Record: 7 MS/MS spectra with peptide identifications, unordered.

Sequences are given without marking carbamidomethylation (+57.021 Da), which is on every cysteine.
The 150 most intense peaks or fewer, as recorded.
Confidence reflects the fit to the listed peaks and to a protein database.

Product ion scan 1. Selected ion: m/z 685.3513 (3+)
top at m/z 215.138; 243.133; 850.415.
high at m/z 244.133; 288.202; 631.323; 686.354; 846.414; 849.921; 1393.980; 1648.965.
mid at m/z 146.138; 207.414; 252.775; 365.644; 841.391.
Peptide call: LEIPEYHNIVNTPMDLR [90%]
Calculated monoisotopic mass: 2053.0303 Da
Protein: Bromo domain-containing protein (bet-2, Q20947)
Species: Caenorhabditis elegans
Interpreted peaks: 215.138: a2, 243.133: b2, 288.202: y2, 631.323: y5, 846.414: y7, 849.921: y14 2+, 850.415: y14 2+ isotope

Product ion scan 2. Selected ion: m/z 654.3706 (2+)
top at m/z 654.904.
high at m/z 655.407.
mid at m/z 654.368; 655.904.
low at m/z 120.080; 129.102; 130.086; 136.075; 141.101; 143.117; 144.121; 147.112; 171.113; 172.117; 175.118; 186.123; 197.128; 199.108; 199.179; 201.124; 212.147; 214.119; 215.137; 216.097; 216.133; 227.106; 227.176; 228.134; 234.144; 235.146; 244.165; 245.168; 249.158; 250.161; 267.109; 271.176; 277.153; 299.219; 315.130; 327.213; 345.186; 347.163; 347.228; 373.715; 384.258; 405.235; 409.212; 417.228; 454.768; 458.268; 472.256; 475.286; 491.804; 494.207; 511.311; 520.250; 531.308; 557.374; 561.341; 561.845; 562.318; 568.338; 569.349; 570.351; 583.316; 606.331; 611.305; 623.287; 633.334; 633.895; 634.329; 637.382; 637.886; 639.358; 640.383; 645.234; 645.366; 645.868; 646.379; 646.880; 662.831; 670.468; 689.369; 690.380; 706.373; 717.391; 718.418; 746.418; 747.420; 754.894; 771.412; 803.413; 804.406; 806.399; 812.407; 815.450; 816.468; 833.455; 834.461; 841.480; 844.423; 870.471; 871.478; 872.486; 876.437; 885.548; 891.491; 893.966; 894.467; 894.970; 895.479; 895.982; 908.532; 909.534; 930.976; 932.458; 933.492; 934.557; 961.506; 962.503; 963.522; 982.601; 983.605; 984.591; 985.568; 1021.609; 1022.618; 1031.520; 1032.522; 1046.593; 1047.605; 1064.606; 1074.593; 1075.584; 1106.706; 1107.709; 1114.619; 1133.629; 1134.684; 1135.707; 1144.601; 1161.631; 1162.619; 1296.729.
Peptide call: SRFELISQLSK [99%]
Calculated monoisotopic mass: 1306.7245 Da
Protein: Serine/threonine-protein phosphatase 4 regulatory subunit 1 (ppfr-1, G5ECH5)
Species: Caenorhabditis elegans
Interpreted peaks: 120.080: imm F, 129.102: y1-H2O, 130.086: y1-NH3, 147.112: y1, 216.133: y2-H2O, 234.144: y2, 235.146: y2 isotope, 347.228: y3, 373.715: b6 2+, 417.228: b7 2+, 472.256: b8-H2O 2+, 475.286: y4, 520.250: b4, 562.318: y5, 633.334: b5, 645.366: prec-H2O 2+, 645.868: prec-H2O 2+ isotope, 654.368: prec 2+, 718.418: a6, 746.418: b6, 747.420: b6 isotope, 833.455: b7, 834.461: b7 isotope, 961.506: b8, 962.503: b8 isotope, 1046.593: y9-H2O, 1047.605: y9-H2O isotope, 1064.606: y9, 1074.593: b9, 1133.629: a10, 1144.601: b10-NH3, 1161.631: b10

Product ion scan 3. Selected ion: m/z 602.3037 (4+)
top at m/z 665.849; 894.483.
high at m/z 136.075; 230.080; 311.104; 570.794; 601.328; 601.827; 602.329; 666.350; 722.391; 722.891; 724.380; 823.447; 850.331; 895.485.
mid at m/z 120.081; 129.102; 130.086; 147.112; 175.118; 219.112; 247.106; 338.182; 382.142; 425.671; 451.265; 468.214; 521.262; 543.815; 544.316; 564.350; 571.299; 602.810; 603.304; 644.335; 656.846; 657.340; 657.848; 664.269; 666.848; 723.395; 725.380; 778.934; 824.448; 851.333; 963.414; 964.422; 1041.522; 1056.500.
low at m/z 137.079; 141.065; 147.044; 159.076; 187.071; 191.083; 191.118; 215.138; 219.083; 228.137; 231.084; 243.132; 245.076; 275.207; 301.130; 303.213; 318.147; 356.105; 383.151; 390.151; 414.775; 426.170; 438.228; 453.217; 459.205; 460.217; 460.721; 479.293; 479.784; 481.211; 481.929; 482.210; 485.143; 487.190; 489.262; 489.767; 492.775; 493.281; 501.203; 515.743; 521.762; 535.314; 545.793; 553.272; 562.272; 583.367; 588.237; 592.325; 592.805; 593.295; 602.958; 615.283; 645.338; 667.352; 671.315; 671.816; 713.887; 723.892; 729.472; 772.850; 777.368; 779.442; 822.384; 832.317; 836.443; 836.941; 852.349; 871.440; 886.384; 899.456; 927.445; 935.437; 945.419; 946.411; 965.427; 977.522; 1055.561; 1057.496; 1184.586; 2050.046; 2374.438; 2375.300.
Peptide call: ADYHTFDILEDEEVRQGLKK [99%]
Calculated monoisotopic mass: 2405.1863 Da
Protein: Glutaredoxin 3 (glrx-3, H2KZJ5)
Species: Caenorhabditis elegans
Interpreted peaks: 120.081: imm F, 129.102: y1-H2O, 130.086: y1-NH3, 136.075: imm Y, 137.079: imm Y isotope, 147.112: y1, 159.076: a2, 187.071: b2, 275.207: y2, 414.775: y7 2+, 425.671: b7 2+, 426.170: b7 2+ isotope, 479.293: y8 2+, 481.929: y12 3+, 487.190: b4, 501.203: internal-HTFD, 543.815: y9 2+, 544.316: y9 2+ isotope, 588.237: b5, 592.325: y10-H2O 2+, 592.805: y10-NH3 2+, 656.846: y11-H2O 2+, 657.340: y11-NH3 2+, 665.849: y11 2+, 666.350: y11 2+ isotope, 666.848: y11 2+ 2nd isotope, 667.352: y11 2+ 3rd isotope, 713.887: y12-NH3 2+, 722.391: y12 2+, 722.891: y12 2+ isotope, 723.395: y12 2+ 2nd isotope, 723.892: y12 2+ 3rd isotope, 729.472: y6, 778.934: y13 2+, 779.442: y13 2+ isotope, 832.317: b7-H2O, 836.443: y14 2+, 836.941: y14 2+ isotope, 850.331: b7, 851.333: b7 isotope, 945.419: b8-H2O, 963.414: b8, 964.422: b8 isotope, 965.427: b8 2nd isotope

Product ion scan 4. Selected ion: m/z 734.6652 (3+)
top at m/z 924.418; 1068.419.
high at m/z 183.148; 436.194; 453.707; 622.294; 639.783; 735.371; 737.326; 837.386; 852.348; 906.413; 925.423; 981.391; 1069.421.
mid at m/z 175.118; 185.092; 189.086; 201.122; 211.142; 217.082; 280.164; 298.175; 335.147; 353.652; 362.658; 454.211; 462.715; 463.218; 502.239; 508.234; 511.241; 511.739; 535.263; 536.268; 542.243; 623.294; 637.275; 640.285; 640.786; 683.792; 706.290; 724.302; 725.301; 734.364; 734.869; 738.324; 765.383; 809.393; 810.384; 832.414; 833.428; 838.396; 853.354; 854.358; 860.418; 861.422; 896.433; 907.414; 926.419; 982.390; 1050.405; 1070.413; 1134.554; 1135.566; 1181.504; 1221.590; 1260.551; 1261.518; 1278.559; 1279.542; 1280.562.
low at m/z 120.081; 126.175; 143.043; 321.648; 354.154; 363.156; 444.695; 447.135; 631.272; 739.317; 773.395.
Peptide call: RFGM[Oxidation]ESLSPISEDDSVTCR [99%]
Calculated monoisotopic mass: 2200.9729 Da
Protein: Laminin-like protein epi-1 (epi-1, Q21313)
Species: Caenorhabditis elegans
Interpreted peaks: 120.081: imm F, 175.118: y1, 183.148: internal-PI-CO, 185.092: internal-SP, 189.086: internal-ES-CO, 201.122: internal-SL, 211.142: internal-PI, 217.082: internal-ES, 280.164: internal-LSP-H2O, 298.175: internal-LSP, 335.147: y2, 353.652: b6-H2O 2+, 354.154: b6-H2O 2+ isotope, 362.658: b6 2+, 436.194: y3, 447.135: internal-SEDD, 453.707: b8-H2O 2+, 454.211: b8-H2O 2+ isotope, 462.715: b8 2+, 463.218: b8 2+ isotope, 502.239: b9-H2O 2+, 508.234: b4, 511.241: b9 2+, 511.739: b9 2+ isotope, 535.263: y4, 536.268: y4 isotope, 542.243: internal-PISED, 622.294: y5, 623.294: y5 isotope, 631.272: y11-NH3 2+, 637.275: b5, 639.783: y11 2+, 640.285: y11 2+ isotope, 640.786: y11 2+ 2nd isotope, 706.290: b6-H2O, 724.302: b6, 725.301: b6 isotope, 737.326: y6, 738.324: y6 isotope, 773.395: b7-CH4SO, 809.393: a7, 837.386: b7, 838.396: b7 isotope, 852.348: y7, 853.354: y7 isotope, 854.358: y7 2nd isotope, 860.418: b8-CH4SO, 861.422: b8-CH4SO isotope, 906.413: b8-H2O, 907.414: b8-H2O isotope, 924.418: b8, 925.423: b8 isotope, 926.419: b8 2nd isotope, 981.391: y8, 982.390: y8 isotope, 1050.405: y9-H2O, 1068.419: y9, 1069.421: y9 isotope, 1134.554: b10, 1135.566: b10 isotope, 1181.504: y10, 1221.590: b11, 1260.551: y11-H2O, 1261.518: y11-NH3, 1278.559: y11

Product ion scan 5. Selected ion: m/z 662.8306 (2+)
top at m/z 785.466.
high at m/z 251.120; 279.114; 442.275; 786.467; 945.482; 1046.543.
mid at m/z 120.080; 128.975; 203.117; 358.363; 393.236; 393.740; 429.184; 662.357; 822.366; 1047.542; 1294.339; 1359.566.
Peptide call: FMTCPFVPLGR [90%]
Calculated monoisotopic mass: 1323.6468 Da
Protein: RNA polymerase II-associated factor 1 homolog (pafo-1, P90783)
Species: Caenorhabditis elegans
Interpreted peaks: 120.080: imm F, 251.120: a2, 279.114: b2, 393.236: y7 2+, 393.740: y7 2+ isotope, 442.275: y4, 785.466: y7, 786.467: y7 isotope, 945.482: y8, 1046.543: y9, 1047.542: y9 isotope

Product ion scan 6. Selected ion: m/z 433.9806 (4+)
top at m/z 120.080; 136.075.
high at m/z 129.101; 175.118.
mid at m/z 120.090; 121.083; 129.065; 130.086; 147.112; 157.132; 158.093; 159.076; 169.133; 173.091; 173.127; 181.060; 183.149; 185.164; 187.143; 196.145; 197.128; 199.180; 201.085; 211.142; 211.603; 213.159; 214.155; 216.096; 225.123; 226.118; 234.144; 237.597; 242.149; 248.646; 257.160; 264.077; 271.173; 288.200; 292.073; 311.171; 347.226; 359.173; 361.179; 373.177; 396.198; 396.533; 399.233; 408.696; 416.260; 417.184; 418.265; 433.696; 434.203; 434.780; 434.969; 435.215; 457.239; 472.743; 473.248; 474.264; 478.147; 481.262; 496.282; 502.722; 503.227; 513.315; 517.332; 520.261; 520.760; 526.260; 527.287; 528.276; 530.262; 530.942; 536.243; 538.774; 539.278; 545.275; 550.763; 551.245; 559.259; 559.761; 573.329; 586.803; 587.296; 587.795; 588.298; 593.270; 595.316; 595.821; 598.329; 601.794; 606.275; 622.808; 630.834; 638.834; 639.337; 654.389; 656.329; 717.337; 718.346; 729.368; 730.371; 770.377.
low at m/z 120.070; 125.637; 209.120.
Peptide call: QLSQSLDREYPQIR [99%]
Calculated monoisotopic mass: 1731.8904 Da
Protein: Vitellogenin-6 (vit-6, P18948)
Species: Caenorhabditis elegans
Interpreted peaks: 136.075: imm Y, 158.093: y1-NH3, 175.118: y1, 214.155: a2, 225.123: b2-NH3, 242.149: b2, 248.646: y4-NH3 2+, 257.160: y4 2+, 271.173: y2-NH3, 288.200: y2, 311.171: b3-H2O, 399.233: y3-NH3, 416.260: y3, 457.239: b4, 481.262: y7 2+, 496.282: y4-NH3, 513.315: y4, 520.261: b9-H2O 2+, 520.760: b9-H2O 2+ isotope, 526.260: b5-H2O, 530.262: y8-NH3 2+, 538.774: y8 2+, 539.278: y8 2+ isotope, 586.803: y9-NH3 2+, 595.316: y9 2+, 595.821: y9 2+ isotope, 601.794: b10-H2O 2+, 638.834: y10 2+, 639.337: y10 2+ isotope

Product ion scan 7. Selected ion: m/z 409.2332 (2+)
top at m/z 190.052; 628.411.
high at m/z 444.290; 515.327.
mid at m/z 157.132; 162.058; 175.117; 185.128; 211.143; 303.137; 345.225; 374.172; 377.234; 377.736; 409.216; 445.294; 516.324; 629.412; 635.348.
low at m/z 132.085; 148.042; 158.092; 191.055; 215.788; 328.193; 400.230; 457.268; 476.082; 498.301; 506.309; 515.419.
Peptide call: [Acetyl]-M[Oxidation]IAVGLR [99%]
Calculated monoisotopic mass: 816.4528 Da
Protein: Tudor domain-containing protein (ekl-1, Q19731)
Species: Caenorhabditis elegans
Interpreted peaks: 157.132: internal-IA-CO, 158.092: y1-NH3, 162.058: a1, 175.117: y1, 185.128: internal-IA, 190.052: b1, 191.055: b1 isotope, 303.137: b2, 328.193: y3-NH3, 345.225: y3, 374.172: b3, 377.234: prec-CH4SO 2+, 377.736: prec-CH4SO 2+ isotope, 400.230: prec-H2O 2+, 444.290: y4, 445.294: y4 isotope, 498.301: y5-NH3, 515.327: y5, 628.411: y6, 629.412: y6 isotope

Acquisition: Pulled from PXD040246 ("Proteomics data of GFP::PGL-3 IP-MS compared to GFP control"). Species sampled: Caenorhabditis elegans. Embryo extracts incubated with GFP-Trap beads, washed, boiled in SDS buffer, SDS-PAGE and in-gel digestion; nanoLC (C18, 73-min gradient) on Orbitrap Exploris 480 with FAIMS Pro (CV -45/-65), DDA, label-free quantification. Sample conditions: material: embryos; treatment: heat stress (26 °C); extract: GFP-Trap immunoprecipitation. Enzyme used for proteolysis: trypsin. Setup: Orbitrap Exploris 480, HCD.